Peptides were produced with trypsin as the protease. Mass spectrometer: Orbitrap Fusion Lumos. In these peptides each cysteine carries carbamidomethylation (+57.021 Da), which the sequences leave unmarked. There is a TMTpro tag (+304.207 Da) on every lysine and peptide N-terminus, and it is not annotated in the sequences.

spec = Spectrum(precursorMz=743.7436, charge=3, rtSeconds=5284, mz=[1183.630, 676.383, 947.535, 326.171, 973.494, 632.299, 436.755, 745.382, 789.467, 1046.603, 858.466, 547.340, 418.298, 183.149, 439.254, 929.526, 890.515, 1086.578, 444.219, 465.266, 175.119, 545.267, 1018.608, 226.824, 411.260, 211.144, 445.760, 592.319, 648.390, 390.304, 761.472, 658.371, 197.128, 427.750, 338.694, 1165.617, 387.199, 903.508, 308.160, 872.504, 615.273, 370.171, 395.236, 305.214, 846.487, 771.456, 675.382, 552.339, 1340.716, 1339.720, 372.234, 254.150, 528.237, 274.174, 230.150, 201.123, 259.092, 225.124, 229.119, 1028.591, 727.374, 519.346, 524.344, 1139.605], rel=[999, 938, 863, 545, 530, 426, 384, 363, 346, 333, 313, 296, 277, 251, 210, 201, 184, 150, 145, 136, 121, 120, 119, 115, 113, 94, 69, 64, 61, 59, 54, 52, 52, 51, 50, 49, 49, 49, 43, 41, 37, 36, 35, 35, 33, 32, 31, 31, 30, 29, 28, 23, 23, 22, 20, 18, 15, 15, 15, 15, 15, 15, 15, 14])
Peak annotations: 175.119 [y1+ +R], 387.199 [y3+ +PD], 444.219 [y4+ +G], 545.267 [y5+ +T], 632.299 [y6+ +S], 745.382 [y7+ +I], 858.466 [y8+ +I], 973.494 [y9+ +D], 1086.578 [y10+ +I], 1183.630 [y11+ +P], 592.319 [y11++], 1339.720 [y13+ +GV], 418.298 [b1+ +I], 547.340 [b2+ +E], 676.383 [b3+ +E], 789.467 [b4+ +L], 890.515 [b5+ +T], 947.535 [b6+ +G], 1046.603 [b7+ +V], 370.171 [y3-NH3+], 528.237 [y5-NH3+], 615.273 [y6-NH3+], 727.374 [y7-H2O+], 1165.617 [y11-H2O+], 658.371 [b3-H2O+], 771.456 [b4-H2O+], 872.504 [b5-H2O+], 929.526 [b6-H2O+], 1028.591 [b7-H2O+], 390.304 [a1+], 519.346 [a2+], 648.390 [a3+], 761.472 [a4+], 1018.608 [a7+], 183.149 [int(PI-CO)], 197.128 [int(VP)], 201.123 [int(IS)], 211.144 [int(PI)], 229.119 [int(ID)], 254.150 [int(GVP)], 259.092 [int(EE)], 326.171 [int(PID)], 439.254 [int(PIDI)], 552.339 [int(PIDII)], 305.214 [intact tag], 1340.716 [y13+ iso1]
Peptide: IEELTGVPIDIISTGPDR
Confidence: 90%
Mods: only the fixed ones
Molecular formula: C92[13C]7H166N22[15N]2O33
Monoisotopic mass: 2228.2225 Da
Precursor mass error: -6.0 ppm
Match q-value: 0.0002
Measured neutral mass: 2228.209 Da
Order not fixed by the main ion series: P16-D17